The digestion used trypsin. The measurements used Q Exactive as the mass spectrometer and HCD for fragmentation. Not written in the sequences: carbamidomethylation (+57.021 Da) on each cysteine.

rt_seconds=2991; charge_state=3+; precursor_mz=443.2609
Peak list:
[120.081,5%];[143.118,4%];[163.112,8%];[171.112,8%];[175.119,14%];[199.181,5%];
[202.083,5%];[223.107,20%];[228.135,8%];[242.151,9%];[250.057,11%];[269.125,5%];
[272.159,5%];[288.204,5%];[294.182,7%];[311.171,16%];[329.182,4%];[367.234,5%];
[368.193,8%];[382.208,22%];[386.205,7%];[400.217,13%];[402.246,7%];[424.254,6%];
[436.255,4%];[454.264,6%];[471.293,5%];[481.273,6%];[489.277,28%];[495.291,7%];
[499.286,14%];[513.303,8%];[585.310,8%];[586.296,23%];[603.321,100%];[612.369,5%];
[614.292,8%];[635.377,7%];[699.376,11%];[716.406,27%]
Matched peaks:
175.119 y1
288.204 y2
402.246 y3
489.277 y4
603.321 y5
716.406 y6
171.112 b2
242.151 b3
499.286 b6
612.369 b7
585.310 y5-H2O
586.296 y5-NH3
699.376 y6-NH3
481.273 b6-H2O
143.118 a2
471.293 a6
202.083 int. NS
228.135 int. IN
272.159 int. SAL
329.182 int. AVSA
Likeliest peptide: LGAVSALINSNLR
Match probability: 0.99
Modified residues: none
Formula: C57H102N18O18
Calculated mass: 1326.7619 Da
Precursor mass error: -0.8 ppm
Cleavages seen: 9 of 12
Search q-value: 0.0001
Neutral mass: 1326.761 Da